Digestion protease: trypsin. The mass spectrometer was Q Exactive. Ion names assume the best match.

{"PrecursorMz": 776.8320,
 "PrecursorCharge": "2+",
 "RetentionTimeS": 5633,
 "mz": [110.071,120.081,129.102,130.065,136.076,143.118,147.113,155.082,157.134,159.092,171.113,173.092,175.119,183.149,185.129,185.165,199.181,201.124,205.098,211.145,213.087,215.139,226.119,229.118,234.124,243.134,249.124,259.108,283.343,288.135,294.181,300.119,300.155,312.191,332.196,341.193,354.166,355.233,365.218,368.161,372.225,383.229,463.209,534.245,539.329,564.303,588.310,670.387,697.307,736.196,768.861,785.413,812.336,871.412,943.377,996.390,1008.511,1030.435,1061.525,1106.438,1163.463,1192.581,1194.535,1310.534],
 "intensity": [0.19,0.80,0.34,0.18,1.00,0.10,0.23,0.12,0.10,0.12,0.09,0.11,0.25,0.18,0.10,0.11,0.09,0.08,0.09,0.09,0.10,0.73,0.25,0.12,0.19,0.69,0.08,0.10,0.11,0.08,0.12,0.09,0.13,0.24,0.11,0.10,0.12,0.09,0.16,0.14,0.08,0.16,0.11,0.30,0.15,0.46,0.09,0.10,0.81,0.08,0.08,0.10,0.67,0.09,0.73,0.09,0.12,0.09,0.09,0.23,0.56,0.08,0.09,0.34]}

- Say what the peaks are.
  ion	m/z
y1 +R	175.119
y3 +QC[Carbamidomethyl]	463.209
y4 +A	534.245
y5 +Y	697.307
y6 +D	812.336
y7 +M	943.377
y8 +Y	1106.438
y9 +G	1163.463
y10 +F	1310.534
b2 +IE	243.134
a2	215.139
internal FG	205.098
internal FGY	368.161
immonium F	120.081
immonium Y	136.076

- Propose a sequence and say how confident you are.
  IEFGYMDYAQC[Carbamidomethyl]R
Confidence: secure
Alternatives: none

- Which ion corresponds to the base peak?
  m/z 136.076 represents immonium Y, namely the immonium ion of tyrosine.

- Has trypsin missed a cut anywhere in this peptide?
  There are none.

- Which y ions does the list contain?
  y1, y3, y4, y5, y6, y7, y8, y9 and y10.

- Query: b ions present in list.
  b2.